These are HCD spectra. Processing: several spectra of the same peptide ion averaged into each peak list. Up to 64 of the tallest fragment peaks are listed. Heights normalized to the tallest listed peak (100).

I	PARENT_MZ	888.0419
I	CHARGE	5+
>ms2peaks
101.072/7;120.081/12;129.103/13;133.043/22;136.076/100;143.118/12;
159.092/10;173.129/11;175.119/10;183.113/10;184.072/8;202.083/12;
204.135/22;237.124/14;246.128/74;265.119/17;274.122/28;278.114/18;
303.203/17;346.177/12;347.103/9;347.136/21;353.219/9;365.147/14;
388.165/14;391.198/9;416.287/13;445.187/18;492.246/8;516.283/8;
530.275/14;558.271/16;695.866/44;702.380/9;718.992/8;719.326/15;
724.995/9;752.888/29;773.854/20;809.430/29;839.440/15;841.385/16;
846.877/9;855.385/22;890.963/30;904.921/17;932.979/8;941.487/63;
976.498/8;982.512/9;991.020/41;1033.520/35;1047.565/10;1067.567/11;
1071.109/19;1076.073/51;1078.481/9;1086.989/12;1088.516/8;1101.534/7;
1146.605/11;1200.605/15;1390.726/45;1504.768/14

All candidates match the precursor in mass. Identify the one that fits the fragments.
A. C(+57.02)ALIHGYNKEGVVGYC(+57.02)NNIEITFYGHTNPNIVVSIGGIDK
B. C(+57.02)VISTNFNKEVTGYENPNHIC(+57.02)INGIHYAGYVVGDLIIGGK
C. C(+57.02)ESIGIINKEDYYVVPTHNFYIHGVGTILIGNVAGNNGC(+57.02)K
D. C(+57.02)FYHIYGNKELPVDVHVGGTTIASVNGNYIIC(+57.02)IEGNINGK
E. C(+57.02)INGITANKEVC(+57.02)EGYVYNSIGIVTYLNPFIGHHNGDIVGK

Pick E, C(+57.02)INGITANKEVC(+57.02)EGYVYNSIGIVTYLNPFIGHHNGDIVGK. The counts of b and y ions that match are 0 for A, 1 for B, 1 for C, 2 for D and 28 for E.

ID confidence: 0.99
Peak identities: 136.08 -> imm(Y), 246.13 -> a2, 941.49 -> y17²⁺, 1076.07 -> y20²⁺, 1390.73 -> y13, 695.87 -> y13²⁺, 991.02 -> y18²⁺, 1033.52 -> y10, 890.96 -> y16²⁺, 809.43 -> y15²⁺, 752.89 -> y14²⁺, 274.12 -> b2, 133.04 -> a1, 204.14 -> y2, 855.39 -> b15²⁺, 347.14 -> internal-YNS-H2O, 773.85 -> b14²⁺, 278.11 -> internal-YN, 445.19 -> b4, 303.20 -> y3, 265.12 -> internal-TY, 904.92 -> b16²⁺, 558.27 -> b5, 839.44 -> y8, 1200.61 -> b11, 365.15 -> internal-YNS, 388.17 -> b3, 237.12 -> internal-TY-CO, 1504.77 -> y14, 530.28 -> a5, 416.29 -> y4, 129.10 -> y1-H2O, 120.08 -> imm(F), 202.08 -> internal-NS, 1086.99 -> b19²⁺, 1067.57 -> y20-NH3²⁺, 1146.61 -> y11, 1047.57 -> y19²⁺, 391.20 -> internal-YLN, 702.38 -> y7, 846.88 -> b15-NH3²⁺, 347.10 -> internal-C(+57.02)EG, 982.51 -> y18-NH3²⁺, 1078.48 -> b19-NH3²⁺, 976.50 -> y9, 184.07 -> internal-NS-H2O, 492.25 -> internal-TYLN, 932.98 -> y17-NH3²⁺, 1101.53 -> b10